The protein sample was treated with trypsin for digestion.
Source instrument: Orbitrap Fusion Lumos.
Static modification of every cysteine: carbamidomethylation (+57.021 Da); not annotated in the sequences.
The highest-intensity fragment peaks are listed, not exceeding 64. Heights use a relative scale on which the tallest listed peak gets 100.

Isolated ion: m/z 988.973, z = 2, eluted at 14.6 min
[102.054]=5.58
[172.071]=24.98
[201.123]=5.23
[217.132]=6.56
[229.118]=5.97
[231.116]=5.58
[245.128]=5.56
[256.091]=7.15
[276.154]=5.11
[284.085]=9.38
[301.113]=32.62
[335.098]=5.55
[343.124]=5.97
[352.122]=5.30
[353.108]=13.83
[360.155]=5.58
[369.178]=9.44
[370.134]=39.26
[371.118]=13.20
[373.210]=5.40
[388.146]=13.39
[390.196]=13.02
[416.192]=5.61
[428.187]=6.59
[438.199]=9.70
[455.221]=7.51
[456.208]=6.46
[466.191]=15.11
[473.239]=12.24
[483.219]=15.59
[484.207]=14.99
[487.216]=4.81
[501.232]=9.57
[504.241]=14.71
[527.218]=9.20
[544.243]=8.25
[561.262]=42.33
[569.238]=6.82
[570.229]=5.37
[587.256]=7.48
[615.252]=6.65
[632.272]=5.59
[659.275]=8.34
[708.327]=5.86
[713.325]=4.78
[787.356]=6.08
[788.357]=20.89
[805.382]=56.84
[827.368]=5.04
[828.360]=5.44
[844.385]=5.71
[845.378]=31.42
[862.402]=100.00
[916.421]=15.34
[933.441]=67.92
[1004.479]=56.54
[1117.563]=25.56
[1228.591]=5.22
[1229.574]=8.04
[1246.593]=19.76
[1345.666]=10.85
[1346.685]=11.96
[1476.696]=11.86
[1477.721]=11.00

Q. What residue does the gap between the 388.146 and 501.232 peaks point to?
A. The interval measures 113.086 and matches leucine or isoleucine (L/I), residue mass 113.084.

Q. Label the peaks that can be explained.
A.
102.054 → imm E
172.071 → b2
201.123 → SI internal
217.132 → PF-CO internal
229.118 → VE internal
231.116 → MV internal
245.128 → PF internal
276.154 → y2
284.085 → b3-NH3
301.113 → b3
370.134 → b4-H2O
371.118 → b4-NH3
388.146 → b4
390.196 → y3
416.192 → PFGN internal
473.239 → IMVE internal
483.219 → b5-H2O
484.207 → b5-NH3
487.216 → y4-NH3
501.232 → b5
504.241 → y4
544.243 → y5-NH3
561.262 → y5
615.252 → b6-NH3
632.272 → b6
659.275 → PFGNNE internal
708.327 → y6
713.325 → b7-H2O
788.357 → y7-NH3
805.382 → y7
844.385 → y8-H2O
845.378 → y8-NH3
862.402 → y8
916.421 → y9-NH3
933.441 → y9
1004.479 → y10
1117.563 → y11
1228.591 → y12-H2O
1229.574 → y12-NH3
1246.593 → y12
1345.666 → y13
1476.696 → y14

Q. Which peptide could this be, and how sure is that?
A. {"NGESIMVELAAGPFGNNEK": "99%"}

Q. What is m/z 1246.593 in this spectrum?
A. m/z 1246.593 represents y12, namely the last 12 residues (ELAAGPFGNNEK), charge 1+.

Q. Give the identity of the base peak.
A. The peak at m/z 862.402 belongs to y8, i.e. the last 8 residues (GPFGNNEK), charge 1+.